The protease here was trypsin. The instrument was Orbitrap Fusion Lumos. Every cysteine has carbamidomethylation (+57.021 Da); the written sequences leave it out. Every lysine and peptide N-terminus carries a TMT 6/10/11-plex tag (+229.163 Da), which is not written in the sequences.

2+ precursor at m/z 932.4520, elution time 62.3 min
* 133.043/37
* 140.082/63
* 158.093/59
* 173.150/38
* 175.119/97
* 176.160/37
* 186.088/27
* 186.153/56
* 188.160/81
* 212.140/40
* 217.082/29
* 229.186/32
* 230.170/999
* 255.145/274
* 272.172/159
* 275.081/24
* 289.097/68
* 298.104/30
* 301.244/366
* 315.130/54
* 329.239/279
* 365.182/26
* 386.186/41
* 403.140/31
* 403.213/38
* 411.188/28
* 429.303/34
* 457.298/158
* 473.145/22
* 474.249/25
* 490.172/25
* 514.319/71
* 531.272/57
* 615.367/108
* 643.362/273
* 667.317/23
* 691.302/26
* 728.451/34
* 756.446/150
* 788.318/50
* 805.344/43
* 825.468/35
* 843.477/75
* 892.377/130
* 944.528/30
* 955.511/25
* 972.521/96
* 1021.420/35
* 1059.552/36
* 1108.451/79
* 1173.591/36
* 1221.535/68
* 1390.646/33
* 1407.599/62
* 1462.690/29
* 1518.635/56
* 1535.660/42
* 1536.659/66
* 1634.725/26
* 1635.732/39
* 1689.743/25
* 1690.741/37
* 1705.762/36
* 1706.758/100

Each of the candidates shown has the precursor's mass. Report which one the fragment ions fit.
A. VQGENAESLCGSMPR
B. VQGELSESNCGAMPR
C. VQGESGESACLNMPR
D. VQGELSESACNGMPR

Which one? B, VQGELSESNCGAMPR. Matched b and y ions stand at 10 for A, 23 for B, 10 for C and 18 for D.

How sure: 0.99
Fragment matches: 175.119 = y_1; 272.172 = y_2; 403.213 = y_3; 474.249 = y_4; 531.272 = y_5; 691.302 = y_6; 805.344 = y_7; 892.377 = y_8; 1021.420 = y_9; 1108.451 = y_10; 1221.535 = y_11; 1407.599 = y_13; 1535.660 = y_14; 329.239 = b_1; 457.298 = b_2; 514.319 = b_3; 643.362 = b_4; 756.446 = b_5; 843.477 = b_6; 972.521 = b_7; 1059.552 = b_8; 1173.591 = b_9; 1390.646 = b_11; 158.093 = y_1-17; 255.145 = y_2-17; 386.186 = y_3-17; 788.318 = y_7-17; 1518.635 = y_14-17; 825.468 = b_6-18; 301.244 = a_1; 429.303 = a_2; 615.367 = a_4; 728.451 = a_5; 944.528 = a_7; 186.088 = internal-QG; 217.082 = internal-SE; 275.081 = internal-NC; 289.097 = internal-CGA; 315.130 = internal-QGE; 403.140 = internal-NCGA; 133.043 = C(cam) immonium; 230.170 = cleaved tag; 1536.659 = y_14 iso1